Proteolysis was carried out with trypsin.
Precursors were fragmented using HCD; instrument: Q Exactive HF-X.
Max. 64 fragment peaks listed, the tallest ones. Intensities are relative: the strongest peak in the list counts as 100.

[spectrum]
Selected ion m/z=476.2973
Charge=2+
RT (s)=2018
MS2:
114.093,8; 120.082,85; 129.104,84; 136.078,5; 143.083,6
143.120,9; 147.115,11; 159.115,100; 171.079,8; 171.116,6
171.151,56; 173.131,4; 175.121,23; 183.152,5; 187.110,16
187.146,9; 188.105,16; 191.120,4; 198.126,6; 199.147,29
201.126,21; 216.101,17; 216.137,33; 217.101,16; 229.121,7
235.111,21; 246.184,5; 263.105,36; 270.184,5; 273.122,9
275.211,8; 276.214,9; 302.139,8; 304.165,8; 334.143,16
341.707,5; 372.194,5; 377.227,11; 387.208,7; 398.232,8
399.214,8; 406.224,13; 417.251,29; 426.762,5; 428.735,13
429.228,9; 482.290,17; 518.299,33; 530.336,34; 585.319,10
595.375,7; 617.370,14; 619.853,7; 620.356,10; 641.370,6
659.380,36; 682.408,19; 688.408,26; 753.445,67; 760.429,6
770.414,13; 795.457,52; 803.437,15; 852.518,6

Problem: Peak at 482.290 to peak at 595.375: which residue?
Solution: Taking the difference yields 113.085, in agreement with leucine or isoleucine (L/I), residue mass 113.084.

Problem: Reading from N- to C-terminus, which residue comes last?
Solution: Residue: arginine (R).

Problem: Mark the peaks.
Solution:
  175.12 y1 +R
  482.29 y4 +GHI
  595.38 y5 +L
  682.41 y6 +S
  341.71 y6^2
  753.45 y7 +A
  377.23 y7^2
  852.52 y8 +V
  426.76 y8^2
  199.15 b2 +VV
  270.18 b3 +A
  171.15 a2

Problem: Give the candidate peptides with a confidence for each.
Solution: VVASLGHIR
Reliability: near certain, 99%
Likely co-fragmented peptide: SVDISKPISVSHR, charge 3, m/z 475.61; its peaks: b2 187.11, b3 302.14, y3 399.21, y5 585.32, y7 795.46